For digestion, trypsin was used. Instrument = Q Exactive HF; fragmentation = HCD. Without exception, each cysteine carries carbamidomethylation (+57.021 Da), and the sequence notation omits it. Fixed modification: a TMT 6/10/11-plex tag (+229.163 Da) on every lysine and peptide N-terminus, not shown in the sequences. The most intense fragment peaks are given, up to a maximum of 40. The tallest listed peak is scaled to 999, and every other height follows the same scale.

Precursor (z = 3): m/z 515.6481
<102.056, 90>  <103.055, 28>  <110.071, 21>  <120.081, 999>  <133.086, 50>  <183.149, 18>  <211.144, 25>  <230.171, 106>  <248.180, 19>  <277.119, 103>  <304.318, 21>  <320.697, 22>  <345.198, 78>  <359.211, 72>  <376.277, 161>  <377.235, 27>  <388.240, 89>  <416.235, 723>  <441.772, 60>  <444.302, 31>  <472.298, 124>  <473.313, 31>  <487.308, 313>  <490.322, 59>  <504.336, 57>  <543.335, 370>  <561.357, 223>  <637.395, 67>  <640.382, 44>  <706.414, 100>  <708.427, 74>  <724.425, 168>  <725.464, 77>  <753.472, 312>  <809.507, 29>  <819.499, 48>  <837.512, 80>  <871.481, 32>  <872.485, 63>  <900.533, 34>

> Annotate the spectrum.
120.081 Imm-F, 230.171 whole tag, 376.277 y1, 377.235 b1, 487.308 y2-NH3, 490.322 b2, 504.336 y2, 561.357 y3, 637.395 b3, 706.414 b4-H2O, 708.427 y4, 724.425 b4, 819.499 b5-H2O, 837.512 b5

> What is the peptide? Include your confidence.
FLFSLFGQK
Estimated probability: 0.99

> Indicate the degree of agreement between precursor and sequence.
We calculate m/z 515.6462, so the error is +3.6 ppm.

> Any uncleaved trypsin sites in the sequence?
There are none.

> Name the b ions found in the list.
b1, b2, b3, b4 and b5.